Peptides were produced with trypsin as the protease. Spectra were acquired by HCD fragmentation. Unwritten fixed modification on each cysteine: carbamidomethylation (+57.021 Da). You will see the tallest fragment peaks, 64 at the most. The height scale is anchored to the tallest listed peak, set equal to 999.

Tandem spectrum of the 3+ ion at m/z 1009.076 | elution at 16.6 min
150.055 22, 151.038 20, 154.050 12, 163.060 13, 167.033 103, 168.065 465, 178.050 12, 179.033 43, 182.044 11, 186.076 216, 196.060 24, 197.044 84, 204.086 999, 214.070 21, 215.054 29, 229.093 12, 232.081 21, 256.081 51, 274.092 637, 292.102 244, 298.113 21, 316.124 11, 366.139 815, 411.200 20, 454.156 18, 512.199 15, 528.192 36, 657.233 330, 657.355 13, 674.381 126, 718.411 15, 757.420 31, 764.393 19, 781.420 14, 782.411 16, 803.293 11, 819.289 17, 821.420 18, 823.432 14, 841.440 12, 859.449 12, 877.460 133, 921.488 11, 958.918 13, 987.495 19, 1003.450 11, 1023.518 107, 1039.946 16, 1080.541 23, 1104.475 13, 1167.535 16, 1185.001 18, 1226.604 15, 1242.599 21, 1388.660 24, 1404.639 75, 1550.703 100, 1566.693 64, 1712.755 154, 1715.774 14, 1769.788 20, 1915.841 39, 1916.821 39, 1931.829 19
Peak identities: no assignments
Proposed peptide: unidentified